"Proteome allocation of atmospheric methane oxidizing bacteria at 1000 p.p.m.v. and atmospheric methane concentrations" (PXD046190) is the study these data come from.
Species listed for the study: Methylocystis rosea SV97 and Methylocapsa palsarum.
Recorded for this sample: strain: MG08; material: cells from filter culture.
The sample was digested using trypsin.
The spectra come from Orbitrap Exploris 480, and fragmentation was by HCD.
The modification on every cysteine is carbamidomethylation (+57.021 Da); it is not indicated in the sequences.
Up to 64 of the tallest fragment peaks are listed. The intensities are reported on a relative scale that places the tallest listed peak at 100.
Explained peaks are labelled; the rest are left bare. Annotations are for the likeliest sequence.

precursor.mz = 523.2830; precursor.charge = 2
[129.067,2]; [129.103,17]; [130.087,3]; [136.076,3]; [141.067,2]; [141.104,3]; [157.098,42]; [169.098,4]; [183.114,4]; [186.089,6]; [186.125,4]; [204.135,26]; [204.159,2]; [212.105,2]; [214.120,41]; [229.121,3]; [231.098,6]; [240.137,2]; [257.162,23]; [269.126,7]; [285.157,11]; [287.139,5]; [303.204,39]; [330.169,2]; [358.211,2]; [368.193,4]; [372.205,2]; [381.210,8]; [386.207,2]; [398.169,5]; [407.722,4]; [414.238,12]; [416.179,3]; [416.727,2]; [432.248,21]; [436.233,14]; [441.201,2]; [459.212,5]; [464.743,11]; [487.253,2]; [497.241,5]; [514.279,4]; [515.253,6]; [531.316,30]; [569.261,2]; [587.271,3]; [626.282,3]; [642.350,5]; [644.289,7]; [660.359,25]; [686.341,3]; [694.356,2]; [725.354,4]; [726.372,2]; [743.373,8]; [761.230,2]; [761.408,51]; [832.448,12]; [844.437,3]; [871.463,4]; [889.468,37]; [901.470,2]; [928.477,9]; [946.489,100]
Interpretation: unassigned